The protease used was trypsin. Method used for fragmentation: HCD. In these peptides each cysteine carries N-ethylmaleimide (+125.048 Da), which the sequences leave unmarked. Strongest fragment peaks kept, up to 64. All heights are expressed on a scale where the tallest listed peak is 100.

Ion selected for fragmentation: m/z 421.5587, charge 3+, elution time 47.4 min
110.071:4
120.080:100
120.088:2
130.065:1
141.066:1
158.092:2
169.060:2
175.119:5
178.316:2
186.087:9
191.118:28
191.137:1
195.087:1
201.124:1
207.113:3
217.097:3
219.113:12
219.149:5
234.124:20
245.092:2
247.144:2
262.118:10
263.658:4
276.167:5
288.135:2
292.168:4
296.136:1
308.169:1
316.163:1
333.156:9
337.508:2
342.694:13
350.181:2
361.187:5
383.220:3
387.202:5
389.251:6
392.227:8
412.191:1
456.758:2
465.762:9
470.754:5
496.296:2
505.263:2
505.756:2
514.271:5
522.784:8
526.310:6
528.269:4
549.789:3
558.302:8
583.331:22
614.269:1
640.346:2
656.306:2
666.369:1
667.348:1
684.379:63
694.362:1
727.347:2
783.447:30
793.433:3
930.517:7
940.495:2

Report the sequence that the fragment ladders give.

With m/z 421.5587 and charge 3+, the precursor has a neutral mass of 1261.654 Da.

y series, reading in from the C-terminus, initial value water plus a proton (19.018):
y1 175.119: +156.101 = R
y2 276.167: +101.048 = T
y3 389.251: +113.084 = L/I
y4 526.310: +137.059 = H
y5 583.331: +57.021 = G
y6 684.379: +101.048 = T
y7 783.447: +99.068 = V
y8 930.517: +147.070 = F
From the last y ion to the whole peptide (MH+): 332.14 = residues left unassigned

The b ions, taken from the N-terminus, build up from a proton (1.007):
b2 219.113: +218.106 = possibly A + F
b3 333.156: +114.043 = N

So far the sequence reads [gap 218.106]NFVTGHLTR, with masses in place of the unread parts. L is written for L/I.

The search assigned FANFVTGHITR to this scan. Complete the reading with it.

218.106 = FA (calculated 218.106)
Total: 1261.657 Da calculated, 1261.654 Da from the precursor.

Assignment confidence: 0.99
Peak annotations:
110.071,H immonium
120.080,F immonium
158.092,y1-NH3
175.119,y1
186.087,AN internal
191.118,a2
195.087,GH internal
201.124,VT internal
219.113,b2
219.149,FV-CO internal
234.124,NF-CO internal
247.144,FV internal
262.118,NF internal
263.658,y4^2
276.167,y2
292.168,y5^2
296.136,TGH internal
308.169,GHI internal
333.156,b3
342.694,y6^2
361.187,NFV internal
383.220,y7-H2O^2
389.251,y3
392.227,y7^2
456.758,y8-H2O^2
465.762,y8^2
514.271,y9-NH3^2
522.784,y9^2
526.310,y4
549.789,y10-NH3^2
558.302,y10^2
583.331,y5
666.369,y6-H2O
667.348,y6-NH3
684.379,y6
783.447,y7
930.517,y8